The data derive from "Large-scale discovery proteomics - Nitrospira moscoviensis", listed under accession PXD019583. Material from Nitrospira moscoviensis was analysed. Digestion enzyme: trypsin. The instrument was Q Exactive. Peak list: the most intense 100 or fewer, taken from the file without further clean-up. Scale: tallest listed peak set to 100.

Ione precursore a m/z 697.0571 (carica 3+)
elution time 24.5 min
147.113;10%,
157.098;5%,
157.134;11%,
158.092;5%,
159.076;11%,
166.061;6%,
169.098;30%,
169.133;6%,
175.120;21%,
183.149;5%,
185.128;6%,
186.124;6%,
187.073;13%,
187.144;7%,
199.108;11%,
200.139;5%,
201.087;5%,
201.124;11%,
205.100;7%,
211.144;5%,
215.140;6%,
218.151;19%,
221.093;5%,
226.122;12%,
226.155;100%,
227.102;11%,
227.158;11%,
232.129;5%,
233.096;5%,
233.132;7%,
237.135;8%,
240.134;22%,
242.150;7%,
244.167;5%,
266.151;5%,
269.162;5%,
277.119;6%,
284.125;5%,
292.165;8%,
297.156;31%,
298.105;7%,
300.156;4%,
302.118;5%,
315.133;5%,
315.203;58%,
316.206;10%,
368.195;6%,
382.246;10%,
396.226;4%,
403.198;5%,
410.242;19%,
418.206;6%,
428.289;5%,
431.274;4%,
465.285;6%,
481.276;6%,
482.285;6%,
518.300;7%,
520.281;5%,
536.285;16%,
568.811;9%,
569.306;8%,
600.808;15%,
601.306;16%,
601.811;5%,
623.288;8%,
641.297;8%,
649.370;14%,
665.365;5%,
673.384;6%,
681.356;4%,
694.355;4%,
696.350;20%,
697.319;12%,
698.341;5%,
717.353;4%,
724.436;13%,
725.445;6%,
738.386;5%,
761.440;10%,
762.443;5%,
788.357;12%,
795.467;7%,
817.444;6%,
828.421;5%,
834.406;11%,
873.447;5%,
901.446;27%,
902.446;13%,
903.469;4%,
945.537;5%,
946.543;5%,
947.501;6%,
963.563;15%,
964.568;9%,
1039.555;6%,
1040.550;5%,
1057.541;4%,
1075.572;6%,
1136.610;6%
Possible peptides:
  YGYKEFLPKPAAPAGAIPKA (confident, 99%)
Mass error: +4.1 ppm; Matched intensity: 33%; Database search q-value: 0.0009; Protein: 2-oxoacid:ferredoxin oxidoreductase, beta subunit (forB, A0A0K2G8D4); Location: 280-299; Taxon: Nitrospira moscoviensis; Measured neutral mass: 2088.149 Da; Order not fixed by the main ion series: Y1-G2, Y3-E5, P8-K9, P10-A11, P13-A16, K19-A20
Peak annotations: y2-H2O at 200.139, y2-NH3 at 201.124, y2 at 218.151, b2 at 221.093, PAA internal at 240.134, GAI internal at 242.150, APAG internal at 297.156, y3 at 315.203, y3 M+1 at 316.206, PAGAI internal at 410.242, y4 at 428.289, PKPAA internal at 465.285, KEFL internal at 518.300, b5-H2O at 623.288, b5 at 641.297, y8 at 724.436, y8 M+1 at 725.445, b6 at 788.357, y9 at 795.467, a7 at 873.447, b7 at 901.446, b7 M+1 at 902.446, y11 at 963.563, y11 M+1 at 964.568